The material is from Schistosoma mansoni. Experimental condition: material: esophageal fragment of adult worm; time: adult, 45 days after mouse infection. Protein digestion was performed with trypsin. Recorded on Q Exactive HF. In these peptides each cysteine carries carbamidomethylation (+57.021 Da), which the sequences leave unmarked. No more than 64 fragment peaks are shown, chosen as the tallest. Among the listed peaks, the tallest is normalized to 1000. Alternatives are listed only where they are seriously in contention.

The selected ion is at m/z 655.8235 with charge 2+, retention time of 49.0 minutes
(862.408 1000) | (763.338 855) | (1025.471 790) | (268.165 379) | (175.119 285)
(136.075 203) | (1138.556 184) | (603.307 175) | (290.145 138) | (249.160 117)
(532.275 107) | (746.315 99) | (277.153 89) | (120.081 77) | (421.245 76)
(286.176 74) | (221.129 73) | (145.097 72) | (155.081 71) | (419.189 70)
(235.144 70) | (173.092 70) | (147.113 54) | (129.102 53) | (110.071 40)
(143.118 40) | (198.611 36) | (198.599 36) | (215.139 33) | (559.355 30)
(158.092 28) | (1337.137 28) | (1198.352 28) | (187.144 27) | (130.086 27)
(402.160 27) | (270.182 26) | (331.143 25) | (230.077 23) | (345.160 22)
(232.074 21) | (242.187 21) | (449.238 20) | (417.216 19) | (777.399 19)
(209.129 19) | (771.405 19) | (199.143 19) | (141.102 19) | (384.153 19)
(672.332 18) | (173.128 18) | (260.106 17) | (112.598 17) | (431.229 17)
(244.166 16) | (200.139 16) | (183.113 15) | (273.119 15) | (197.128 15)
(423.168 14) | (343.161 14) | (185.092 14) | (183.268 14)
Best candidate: ATLYVCAIEDR
Posterior probability: 99%
PTMs: only the fixed ones
Share of listed intensity explained: 85%
Organism: Schistosoma mansoni
Measured neutral mass: 1309.632 Da
Assignments:
y7+ 862.408
y6+ 763.338
y8+ 1025.471
b3-H2O+ 268.165
y1+ 175.119
imm. Y 136.075
y9+ 1138.556
y5+ 603.307
y2+ 290.145
internal LY-CO 249.160
y4+ 532.275
y6-NH3+ 746.315
internal LY 277.153
a4+ 421.245
b3+ 286.176
a2+ 145.097
b2-H2O+ 155.081
y3+ 419.189
b2+ 173.092
internal TL 215.139
y1-NH3+ 158.092
internal TL-CO 187.144
y3-NH3+ 402.160
internal VCA 331.143
internal CAI 345.160
internal CA 232.074
b4+ 449.238
internal VC 260.106
b4-H2O+ 431.229
y2-NH3+ 273.119
internal TL-H2O 197.128
internal YVC 423.168